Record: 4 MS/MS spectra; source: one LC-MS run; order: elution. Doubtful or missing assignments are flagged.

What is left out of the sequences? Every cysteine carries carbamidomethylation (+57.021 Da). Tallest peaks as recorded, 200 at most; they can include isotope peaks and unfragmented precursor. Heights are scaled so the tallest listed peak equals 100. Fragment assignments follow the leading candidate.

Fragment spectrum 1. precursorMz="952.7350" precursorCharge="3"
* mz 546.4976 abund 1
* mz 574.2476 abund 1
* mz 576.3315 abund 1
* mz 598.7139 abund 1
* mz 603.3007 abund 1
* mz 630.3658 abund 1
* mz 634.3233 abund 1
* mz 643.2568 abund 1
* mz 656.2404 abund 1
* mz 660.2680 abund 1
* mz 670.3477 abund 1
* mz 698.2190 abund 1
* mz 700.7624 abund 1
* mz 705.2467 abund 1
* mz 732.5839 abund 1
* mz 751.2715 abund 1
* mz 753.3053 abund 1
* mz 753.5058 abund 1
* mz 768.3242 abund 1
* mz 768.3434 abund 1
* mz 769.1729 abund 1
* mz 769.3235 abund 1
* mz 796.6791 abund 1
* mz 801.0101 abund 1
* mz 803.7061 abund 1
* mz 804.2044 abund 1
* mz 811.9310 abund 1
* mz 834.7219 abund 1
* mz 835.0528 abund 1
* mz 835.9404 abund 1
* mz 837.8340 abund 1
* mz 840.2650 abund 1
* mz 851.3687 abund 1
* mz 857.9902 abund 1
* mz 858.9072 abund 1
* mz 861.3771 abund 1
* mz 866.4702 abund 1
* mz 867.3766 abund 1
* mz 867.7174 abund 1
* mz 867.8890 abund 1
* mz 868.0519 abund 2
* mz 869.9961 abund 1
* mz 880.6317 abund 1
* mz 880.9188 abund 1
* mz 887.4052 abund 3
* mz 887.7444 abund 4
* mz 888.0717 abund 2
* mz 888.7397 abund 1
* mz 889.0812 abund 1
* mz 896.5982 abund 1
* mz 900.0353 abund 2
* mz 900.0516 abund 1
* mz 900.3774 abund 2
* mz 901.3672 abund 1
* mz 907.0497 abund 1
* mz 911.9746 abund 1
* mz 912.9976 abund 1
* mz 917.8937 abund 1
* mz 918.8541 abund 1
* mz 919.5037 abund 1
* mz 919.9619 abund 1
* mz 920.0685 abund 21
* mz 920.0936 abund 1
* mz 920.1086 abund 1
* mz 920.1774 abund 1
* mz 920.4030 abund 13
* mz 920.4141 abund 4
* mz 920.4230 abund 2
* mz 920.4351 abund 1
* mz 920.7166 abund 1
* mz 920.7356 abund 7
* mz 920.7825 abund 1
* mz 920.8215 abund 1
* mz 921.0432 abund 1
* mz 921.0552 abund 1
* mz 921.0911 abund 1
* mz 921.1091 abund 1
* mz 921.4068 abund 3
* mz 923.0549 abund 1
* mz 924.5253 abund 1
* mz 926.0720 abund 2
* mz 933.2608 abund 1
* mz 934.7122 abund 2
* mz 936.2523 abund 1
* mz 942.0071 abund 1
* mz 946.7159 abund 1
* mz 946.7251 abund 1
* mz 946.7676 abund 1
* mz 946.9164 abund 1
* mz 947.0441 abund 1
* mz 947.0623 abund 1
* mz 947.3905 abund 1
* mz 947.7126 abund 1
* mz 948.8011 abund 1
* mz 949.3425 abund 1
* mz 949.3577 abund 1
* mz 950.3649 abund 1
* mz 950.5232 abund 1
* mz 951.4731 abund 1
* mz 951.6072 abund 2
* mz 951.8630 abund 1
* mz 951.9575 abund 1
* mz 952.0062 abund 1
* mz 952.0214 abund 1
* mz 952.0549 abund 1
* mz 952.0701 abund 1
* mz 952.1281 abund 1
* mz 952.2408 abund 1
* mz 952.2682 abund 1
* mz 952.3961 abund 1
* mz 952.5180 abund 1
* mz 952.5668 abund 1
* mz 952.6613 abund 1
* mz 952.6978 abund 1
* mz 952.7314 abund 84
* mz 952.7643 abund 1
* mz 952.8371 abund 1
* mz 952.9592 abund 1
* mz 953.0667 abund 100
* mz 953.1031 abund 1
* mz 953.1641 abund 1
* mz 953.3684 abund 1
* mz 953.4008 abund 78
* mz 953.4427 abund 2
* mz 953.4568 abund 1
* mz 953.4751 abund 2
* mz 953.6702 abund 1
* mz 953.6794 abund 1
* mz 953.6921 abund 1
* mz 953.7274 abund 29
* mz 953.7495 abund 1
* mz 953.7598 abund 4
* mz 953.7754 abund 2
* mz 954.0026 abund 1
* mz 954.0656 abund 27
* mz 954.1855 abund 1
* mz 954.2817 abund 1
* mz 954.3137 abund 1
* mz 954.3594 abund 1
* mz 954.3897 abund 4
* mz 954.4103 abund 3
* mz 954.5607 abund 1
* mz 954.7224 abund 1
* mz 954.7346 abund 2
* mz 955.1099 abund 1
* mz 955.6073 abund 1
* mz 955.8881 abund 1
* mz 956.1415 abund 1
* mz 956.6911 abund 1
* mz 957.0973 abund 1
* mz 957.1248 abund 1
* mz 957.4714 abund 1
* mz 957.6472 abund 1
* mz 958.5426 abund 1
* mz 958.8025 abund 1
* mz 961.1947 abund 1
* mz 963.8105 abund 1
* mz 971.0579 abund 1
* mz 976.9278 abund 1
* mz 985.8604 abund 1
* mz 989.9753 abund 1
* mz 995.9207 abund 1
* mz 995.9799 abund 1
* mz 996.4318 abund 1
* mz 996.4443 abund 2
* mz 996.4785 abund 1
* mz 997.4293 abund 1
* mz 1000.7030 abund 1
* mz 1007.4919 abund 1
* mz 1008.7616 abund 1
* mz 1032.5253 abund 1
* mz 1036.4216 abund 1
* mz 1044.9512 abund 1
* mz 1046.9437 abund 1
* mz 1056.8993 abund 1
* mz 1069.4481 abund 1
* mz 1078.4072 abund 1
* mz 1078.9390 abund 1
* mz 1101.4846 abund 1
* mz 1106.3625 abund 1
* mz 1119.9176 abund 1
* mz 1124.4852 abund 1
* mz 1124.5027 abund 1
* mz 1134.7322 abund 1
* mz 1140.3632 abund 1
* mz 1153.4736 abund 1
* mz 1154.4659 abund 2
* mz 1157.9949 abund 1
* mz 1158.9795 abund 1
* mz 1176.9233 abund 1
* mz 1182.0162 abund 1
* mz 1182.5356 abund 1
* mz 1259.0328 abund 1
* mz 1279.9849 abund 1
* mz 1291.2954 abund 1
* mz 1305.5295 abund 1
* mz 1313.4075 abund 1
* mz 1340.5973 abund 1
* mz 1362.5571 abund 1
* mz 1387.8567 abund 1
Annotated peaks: nothing assigned
Leading candidate: no confident match

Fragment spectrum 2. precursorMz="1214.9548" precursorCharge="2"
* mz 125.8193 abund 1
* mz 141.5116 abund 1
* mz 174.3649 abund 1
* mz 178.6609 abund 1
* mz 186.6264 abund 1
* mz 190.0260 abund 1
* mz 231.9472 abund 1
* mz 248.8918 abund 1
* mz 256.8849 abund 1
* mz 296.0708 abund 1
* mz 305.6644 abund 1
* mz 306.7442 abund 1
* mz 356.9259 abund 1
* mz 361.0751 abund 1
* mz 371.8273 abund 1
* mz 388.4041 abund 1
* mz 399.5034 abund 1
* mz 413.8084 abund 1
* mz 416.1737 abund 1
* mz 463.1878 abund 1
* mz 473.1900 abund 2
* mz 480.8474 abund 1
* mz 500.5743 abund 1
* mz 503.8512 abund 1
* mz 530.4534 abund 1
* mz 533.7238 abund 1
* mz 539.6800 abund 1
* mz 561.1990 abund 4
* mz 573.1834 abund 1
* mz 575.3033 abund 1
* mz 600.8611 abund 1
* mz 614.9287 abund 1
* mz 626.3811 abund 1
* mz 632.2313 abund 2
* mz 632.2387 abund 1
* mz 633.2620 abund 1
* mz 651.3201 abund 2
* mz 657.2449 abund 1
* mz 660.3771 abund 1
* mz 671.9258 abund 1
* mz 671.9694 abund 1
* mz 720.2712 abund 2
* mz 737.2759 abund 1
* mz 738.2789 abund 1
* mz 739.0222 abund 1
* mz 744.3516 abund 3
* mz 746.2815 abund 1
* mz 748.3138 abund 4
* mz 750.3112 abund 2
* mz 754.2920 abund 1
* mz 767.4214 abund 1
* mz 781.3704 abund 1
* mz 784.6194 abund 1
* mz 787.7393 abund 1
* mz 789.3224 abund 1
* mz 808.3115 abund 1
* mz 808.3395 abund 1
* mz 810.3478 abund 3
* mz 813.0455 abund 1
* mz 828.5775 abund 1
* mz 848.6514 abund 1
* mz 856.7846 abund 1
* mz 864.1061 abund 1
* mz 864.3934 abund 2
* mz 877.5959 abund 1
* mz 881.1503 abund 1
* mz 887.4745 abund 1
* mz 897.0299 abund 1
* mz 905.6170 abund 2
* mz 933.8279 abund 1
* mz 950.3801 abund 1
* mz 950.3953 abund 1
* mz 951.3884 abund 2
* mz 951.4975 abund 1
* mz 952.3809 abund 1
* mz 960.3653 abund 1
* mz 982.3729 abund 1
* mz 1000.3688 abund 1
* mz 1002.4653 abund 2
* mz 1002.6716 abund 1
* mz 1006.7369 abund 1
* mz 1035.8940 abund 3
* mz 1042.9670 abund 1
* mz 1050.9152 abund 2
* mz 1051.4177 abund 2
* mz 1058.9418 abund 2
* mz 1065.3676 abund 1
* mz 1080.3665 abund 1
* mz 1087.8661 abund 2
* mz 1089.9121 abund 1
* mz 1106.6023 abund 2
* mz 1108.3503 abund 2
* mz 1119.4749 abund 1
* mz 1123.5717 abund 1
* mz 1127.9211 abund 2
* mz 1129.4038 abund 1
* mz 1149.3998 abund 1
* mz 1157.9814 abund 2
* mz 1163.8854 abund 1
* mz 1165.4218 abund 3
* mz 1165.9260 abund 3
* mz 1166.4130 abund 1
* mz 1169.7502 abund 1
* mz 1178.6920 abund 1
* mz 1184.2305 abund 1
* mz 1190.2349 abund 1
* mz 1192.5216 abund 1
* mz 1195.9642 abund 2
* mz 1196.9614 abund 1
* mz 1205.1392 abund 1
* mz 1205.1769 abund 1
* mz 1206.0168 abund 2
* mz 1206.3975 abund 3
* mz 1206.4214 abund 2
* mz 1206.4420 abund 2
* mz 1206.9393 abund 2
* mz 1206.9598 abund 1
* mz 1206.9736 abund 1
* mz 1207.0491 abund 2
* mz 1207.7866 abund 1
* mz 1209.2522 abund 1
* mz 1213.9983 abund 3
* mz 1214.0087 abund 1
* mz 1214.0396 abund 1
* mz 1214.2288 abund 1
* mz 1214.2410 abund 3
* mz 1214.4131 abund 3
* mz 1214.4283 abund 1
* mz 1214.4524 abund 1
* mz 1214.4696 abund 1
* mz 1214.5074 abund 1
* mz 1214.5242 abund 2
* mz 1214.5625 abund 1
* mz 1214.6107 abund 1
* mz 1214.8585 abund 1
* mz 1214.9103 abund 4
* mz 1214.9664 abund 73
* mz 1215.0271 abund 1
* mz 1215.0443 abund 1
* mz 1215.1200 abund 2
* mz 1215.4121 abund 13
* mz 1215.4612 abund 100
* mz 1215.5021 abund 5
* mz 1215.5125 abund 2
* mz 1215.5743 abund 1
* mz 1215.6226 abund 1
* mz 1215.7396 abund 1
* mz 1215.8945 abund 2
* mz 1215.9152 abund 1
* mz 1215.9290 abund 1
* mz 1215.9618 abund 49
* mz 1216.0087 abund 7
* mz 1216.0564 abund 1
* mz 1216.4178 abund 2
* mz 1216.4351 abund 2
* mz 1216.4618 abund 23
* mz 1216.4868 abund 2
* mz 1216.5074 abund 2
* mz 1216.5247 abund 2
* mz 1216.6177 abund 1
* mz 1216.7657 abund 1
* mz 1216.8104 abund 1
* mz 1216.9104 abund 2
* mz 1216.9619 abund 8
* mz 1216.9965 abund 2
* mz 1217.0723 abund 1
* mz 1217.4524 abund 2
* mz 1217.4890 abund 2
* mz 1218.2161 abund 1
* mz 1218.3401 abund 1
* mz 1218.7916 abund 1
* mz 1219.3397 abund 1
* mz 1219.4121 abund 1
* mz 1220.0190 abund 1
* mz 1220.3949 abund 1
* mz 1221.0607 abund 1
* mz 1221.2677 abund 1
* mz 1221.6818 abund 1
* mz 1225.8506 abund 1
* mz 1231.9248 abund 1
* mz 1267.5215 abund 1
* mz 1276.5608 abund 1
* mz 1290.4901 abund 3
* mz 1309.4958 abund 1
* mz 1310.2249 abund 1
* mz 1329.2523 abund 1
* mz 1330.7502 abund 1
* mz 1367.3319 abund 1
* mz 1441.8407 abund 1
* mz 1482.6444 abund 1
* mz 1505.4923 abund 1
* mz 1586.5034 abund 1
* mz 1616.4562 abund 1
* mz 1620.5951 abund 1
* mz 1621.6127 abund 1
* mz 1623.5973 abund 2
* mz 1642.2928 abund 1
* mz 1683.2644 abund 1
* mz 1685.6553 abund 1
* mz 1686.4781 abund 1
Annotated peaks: 748.3138 y6, 950.3801 y8 +SD, 1192.5216 y10 +EI, 1621.6127 y13 +GY(ph)E, 737.2759 b8, 808.3115 b9 +A, 1108.3503 b11 +GY(ph), 633.2620 y5-H2O, 960.3653 y17-H2O²⁺, 561.1990 b6-H2O, 632.2313 b7-H2O, 1219.4121 b12-H2O, 1080.3665 a11, 1206.4420 p-NH3²⁺, 1206.9393 p-NH3²⁺+i
Leading candidate: ASSDMSASAGY(ph)EEISDPDMEEK
Confidence in the match: toss-up

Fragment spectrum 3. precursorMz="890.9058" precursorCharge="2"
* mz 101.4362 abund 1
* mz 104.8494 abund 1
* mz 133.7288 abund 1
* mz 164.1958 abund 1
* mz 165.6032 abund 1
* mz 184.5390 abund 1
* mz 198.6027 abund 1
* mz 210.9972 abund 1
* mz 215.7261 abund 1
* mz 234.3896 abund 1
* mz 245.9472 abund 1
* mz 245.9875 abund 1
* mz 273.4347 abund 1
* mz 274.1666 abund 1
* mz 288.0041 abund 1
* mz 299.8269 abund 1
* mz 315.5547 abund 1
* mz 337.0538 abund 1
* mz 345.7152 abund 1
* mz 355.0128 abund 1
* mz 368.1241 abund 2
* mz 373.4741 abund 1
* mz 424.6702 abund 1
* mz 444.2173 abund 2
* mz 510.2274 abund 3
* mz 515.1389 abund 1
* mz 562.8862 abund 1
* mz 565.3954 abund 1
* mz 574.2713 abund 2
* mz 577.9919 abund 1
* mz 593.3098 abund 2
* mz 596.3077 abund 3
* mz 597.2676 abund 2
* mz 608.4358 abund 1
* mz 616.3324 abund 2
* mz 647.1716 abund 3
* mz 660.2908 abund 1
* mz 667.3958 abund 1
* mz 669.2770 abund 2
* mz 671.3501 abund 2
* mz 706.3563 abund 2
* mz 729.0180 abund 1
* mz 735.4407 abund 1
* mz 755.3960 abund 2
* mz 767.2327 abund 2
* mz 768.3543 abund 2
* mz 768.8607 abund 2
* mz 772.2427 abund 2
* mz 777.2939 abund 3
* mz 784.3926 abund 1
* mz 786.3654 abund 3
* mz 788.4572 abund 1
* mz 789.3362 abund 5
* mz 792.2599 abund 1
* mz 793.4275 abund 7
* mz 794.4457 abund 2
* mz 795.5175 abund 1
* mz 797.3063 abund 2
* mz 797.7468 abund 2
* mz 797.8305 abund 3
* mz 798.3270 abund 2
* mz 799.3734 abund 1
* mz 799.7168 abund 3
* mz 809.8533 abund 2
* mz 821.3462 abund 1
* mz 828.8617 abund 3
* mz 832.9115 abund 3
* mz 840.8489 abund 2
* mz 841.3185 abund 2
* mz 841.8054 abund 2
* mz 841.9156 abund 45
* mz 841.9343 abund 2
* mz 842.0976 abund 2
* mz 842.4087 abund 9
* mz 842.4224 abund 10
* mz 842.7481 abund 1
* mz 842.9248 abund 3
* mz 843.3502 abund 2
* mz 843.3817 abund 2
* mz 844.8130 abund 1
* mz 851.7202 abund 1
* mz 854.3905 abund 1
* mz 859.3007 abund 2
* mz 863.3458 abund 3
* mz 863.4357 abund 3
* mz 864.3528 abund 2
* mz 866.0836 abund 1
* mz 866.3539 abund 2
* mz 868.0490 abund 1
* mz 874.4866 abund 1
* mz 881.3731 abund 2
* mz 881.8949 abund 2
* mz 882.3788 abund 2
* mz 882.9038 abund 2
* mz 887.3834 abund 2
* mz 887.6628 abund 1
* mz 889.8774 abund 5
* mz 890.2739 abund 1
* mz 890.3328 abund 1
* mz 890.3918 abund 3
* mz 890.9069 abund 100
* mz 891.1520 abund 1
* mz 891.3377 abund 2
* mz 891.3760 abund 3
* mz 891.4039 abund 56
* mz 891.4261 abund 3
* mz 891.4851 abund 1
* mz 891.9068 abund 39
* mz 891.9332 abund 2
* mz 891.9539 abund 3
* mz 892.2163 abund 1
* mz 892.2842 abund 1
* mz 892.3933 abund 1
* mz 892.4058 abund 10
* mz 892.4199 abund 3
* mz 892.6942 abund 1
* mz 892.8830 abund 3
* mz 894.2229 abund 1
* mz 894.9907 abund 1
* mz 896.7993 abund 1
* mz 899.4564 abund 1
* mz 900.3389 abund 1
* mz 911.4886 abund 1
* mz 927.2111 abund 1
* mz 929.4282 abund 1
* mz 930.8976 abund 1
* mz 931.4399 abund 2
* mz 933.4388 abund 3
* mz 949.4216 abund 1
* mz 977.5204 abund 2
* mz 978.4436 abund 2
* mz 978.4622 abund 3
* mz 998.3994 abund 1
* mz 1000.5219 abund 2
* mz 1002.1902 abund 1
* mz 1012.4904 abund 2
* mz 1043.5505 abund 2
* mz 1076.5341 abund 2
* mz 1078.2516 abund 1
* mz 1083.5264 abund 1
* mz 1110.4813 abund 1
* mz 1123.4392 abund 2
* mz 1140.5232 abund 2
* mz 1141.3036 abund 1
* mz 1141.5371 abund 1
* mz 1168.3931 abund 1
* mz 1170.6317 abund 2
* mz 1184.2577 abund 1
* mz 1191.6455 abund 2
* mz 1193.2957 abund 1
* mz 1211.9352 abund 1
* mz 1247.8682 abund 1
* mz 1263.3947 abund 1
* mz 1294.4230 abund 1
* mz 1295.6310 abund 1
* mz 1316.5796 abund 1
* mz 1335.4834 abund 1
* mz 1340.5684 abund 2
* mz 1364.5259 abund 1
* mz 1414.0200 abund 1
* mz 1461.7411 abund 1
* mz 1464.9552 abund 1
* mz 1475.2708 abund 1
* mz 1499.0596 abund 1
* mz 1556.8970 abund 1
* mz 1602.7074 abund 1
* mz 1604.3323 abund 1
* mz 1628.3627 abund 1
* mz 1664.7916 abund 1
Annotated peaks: nothing assigned
Leading candidate: not identified

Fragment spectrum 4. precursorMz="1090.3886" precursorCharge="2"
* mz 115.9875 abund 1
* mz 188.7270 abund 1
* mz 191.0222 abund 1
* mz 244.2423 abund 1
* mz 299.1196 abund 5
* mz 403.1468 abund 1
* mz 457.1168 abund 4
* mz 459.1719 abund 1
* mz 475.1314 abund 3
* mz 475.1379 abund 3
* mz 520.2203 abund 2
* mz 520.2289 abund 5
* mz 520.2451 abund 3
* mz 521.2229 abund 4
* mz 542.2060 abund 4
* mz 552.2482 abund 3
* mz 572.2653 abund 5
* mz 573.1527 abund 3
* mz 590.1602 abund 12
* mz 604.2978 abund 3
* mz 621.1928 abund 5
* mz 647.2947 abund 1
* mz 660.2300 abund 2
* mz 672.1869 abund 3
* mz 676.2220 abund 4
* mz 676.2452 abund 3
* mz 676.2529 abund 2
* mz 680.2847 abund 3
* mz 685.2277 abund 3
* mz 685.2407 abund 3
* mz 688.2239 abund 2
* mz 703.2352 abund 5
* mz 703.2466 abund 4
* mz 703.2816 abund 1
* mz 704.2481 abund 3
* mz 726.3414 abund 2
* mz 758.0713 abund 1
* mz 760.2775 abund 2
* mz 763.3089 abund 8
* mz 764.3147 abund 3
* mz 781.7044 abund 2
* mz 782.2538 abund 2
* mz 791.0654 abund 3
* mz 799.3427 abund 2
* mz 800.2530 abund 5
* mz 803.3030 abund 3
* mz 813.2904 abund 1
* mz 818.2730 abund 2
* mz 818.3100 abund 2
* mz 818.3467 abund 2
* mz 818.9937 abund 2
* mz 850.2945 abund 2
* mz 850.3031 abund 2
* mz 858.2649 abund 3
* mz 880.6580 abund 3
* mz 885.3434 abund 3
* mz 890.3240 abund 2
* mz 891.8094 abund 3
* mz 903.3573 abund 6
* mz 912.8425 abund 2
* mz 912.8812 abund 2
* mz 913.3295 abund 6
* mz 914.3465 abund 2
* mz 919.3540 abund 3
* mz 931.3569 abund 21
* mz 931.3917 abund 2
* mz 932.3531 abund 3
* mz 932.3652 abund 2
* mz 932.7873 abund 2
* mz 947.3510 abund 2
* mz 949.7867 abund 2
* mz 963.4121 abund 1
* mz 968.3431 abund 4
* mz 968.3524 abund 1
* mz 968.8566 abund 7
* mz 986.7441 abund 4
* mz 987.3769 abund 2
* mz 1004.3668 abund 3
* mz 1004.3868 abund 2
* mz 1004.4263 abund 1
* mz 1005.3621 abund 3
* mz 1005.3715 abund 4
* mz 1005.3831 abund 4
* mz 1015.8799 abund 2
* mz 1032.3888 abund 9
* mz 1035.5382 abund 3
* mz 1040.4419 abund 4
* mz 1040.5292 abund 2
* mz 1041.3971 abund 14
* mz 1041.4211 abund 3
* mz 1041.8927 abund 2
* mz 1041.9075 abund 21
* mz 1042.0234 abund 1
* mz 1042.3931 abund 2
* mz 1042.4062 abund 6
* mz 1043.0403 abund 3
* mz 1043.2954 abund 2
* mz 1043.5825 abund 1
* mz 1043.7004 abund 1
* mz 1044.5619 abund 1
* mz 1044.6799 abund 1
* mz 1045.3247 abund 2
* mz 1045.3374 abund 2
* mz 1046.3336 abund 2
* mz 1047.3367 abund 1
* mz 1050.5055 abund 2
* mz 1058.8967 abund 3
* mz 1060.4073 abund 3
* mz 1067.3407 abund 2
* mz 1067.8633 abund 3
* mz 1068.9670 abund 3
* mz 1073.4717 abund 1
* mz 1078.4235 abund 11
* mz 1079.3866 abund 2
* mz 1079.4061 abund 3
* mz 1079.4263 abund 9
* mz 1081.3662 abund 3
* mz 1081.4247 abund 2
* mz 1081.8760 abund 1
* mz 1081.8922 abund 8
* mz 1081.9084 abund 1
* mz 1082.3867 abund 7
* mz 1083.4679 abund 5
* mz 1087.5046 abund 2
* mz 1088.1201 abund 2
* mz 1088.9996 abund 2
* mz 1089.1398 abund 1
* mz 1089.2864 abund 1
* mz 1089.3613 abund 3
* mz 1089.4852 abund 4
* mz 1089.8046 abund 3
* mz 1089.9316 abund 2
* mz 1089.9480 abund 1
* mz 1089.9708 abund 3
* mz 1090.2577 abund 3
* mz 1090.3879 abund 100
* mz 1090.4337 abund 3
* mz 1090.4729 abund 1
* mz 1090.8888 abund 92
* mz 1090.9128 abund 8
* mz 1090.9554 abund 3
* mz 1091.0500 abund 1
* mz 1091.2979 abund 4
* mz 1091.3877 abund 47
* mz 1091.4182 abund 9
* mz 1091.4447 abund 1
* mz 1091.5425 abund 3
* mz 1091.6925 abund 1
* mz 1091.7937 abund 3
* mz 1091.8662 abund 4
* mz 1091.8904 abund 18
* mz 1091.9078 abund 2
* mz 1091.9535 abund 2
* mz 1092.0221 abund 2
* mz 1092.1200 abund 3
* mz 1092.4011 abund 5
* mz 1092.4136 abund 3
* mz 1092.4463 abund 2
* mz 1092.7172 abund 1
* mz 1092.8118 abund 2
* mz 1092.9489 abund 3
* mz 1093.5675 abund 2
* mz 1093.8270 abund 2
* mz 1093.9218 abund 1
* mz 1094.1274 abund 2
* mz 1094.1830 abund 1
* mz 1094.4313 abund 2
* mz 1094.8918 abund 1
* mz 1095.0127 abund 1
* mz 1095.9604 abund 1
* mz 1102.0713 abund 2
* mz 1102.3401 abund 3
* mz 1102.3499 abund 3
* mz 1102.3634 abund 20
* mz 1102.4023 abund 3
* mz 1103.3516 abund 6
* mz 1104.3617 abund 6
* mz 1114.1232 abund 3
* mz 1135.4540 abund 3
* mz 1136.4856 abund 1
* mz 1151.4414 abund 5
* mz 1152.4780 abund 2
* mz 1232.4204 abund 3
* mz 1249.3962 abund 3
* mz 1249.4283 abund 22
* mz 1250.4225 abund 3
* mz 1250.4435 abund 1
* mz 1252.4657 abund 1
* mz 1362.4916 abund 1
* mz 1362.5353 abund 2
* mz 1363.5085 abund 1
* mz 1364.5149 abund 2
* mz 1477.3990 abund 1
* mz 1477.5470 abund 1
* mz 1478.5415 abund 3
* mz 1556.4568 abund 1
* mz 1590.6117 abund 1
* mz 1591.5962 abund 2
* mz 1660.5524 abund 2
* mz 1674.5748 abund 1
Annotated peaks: 520.2289 y4, 763.3089 y6 +NE, 1045.3374 y8 +S(ph)D, 1102.3634 y9 +G, 1249.4283 y10 +F, 1362.5353 y11 +L, 1477.5470 y12 +D, 1590.6117 y13 +I, 968.3431 y16²⁺ +DDD, 475.1314 b4, 590.1602 b5 +D, 703.2466 b6 +I, 818.2730 b7 +D, 931.3569 b8 +L, 1078.4235 b9 +F, 1135.4540 b10 +G, 1660.5524 b14, 947.3510 y8-H3PO4, 1004.3868 y9-H3PO4, 1151.4414 y10-H3PO4, 1232.4204 y10-NH3, 919.3540 y16-H3PO4²⁺, 457.1168 b4-H2O, 685.2277 b6-H2O, 800.2530 b7-H2O, 1060.4073 b9-H2O, 903.3573 a8, 1041.3971 p-H3PO4²⁺, 1081.8922 p-NH3²⁺, 1090.3879 p²⁺, 459.1719 int(DDDI), 704.2481 b6+i, 764.3147 y6+i, 932.3531 b8+i, 932.3652 b8+i, 1041.8927 p-H3PO4²⁺+i, 1041.9075 p-H3PO4²⁺+i, 1042.3931 p-H3PO4²⁺+2i, 1042.4062 p-H3PO4²⁺+2i, 1046.3336 y8+i, 1047.3367 y8+2i, 1079.4263 b9+i, 1082.3867 p-NH3²⁺+i, 1090.8888 p²⁺+i, 1250.4225 y10+i
Leading candidate: DEDDDIDLFGS(ph)DNEEEDK
Confidence in the match: near certain
Share of listed intensity explained: 49%

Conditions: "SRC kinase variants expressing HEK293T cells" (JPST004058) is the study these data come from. Origin (species): Homo sapiens. The protein sample was treated with trypsin for digestion.